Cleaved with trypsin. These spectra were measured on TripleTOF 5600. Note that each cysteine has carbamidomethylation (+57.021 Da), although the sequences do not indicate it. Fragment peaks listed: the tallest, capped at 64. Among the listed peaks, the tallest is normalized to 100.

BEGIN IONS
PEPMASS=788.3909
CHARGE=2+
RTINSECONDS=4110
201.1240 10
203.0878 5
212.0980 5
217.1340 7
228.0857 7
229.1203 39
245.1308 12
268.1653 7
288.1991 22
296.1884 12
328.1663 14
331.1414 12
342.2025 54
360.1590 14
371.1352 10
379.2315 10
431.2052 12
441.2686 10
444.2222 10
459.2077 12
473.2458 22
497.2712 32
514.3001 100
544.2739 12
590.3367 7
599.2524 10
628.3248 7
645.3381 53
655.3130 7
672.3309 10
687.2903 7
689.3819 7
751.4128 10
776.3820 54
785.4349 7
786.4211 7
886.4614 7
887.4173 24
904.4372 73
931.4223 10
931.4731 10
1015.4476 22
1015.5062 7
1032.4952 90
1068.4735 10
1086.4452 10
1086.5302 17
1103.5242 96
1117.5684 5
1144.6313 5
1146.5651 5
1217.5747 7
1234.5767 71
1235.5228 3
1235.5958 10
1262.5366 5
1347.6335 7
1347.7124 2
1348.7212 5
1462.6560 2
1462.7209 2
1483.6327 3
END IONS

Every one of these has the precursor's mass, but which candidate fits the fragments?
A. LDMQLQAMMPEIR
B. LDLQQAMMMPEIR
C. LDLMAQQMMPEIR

C: LDLMAQQMMPEIR. Count the b and y ions that match: 9 for A, 10 for B and 16 for C.

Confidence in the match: confident
Fragment annotation: a2 at 201.1240 | b2 at 229.1203 | int. LM at 245.1308 | y2 at 288.1991 | int. MAQ at 331.1414 | b3 at 342.2025 | int. DLM at 360.1590 | b4 at 473.2458 | y4-17 at 497.2712 | y4 at 514.3001 | b5 at 544.2739 | y5-17 at 628.3248 | y5 at 645.3381 | b6-17 at 655.3130 | b6 at 672.3309 | y6 at 776.3820 | y7-17 at 887.4173 | y7 at 904.4372 | b8 at 931.4223 | y8 at 1032.4952 | y9 at 1103.5242 | y10 at 1234.5767 | y11 at 1347.6335 | y12 at 1462.6560